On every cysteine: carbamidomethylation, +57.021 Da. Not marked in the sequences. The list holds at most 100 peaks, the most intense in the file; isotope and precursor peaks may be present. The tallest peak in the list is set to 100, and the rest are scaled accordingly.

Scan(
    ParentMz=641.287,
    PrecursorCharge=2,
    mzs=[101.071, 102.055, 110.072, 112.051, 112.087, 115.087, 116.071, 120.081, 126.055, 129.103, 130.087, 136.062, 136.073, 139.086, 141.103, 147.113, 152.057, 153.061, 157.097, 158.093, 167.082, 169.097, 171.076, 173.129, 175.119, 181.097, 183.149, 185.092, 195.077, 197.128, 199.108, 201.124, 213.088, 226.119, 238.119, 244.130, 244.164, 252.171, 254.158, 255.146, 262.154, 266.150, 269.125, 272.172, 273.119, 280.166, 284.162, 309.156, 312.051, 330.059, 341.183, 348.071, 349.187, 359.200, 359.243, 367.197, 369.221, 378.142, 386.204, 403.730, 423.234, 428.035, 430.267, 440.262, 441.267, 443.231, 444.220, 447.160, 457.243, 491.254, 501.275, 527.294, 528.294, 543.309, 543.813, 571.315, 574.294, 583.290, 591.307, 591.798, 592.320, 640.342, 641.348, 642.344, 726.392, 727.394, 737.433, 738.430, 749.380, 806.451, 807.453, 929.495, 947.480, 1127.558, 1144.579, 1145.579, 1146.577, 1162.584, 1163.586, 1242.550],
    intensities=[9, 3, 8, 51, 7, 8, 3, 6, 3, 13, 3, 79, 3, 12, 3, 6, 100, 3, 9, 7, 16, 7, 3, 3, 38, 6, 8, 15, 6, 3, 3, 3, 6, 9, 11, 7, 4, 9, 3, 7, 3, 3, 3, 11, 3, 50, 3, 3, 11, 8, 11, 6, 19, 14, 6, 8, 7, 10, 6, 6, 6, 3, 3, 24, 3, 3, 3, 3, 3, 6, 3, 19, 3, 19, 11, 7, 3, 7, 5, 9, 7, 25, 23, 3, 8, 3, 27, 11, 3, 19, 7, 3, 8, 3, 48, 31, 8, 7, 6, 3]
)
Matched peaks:
175.119 y1
440.262 y4
527.294 y5
737.433 y7
369.221 y7++
378.142 b3
158.093 y1-NH3
423.234 y4-NH3
255.146 y5-H2O++
806.451 y8-H3PO4
403.730 y8-H3PO4++
167.082 b2-H3PO4
280.166 b3-H3PO4
447.160 b4-H3PO4
266.150 int. PPA
112.087 Imm-R-NH3
441.267 y4 13C
528.294 y5 13C
738.430 y7 13C
807.453 y8-H3PO4 13C
Matches:
1) S[Phospho]PIS[Phospho]PISPPAR, very high, 98%
Theoretical neutral mass: 1280.5567 Da
Explained intensity: 25%
Order taken from the database: S1-I3, P5-I6, P8-A10

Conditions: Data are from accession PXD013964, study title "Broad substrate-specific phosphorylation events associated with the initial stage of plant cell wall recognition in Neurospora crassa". The sample under study is from Neurospora crassa. Conditions of this sample: strain: FGSC 2489; genotype: wild type; medium: Vogel's salts, pre-grown on 2% sucrose; treatment: D-glucose; dose: 2 mM; time: 2 minute; extract: IMAC phosphopeptide enrichment. The mass spectrometer used for acquisition was Q Exactive.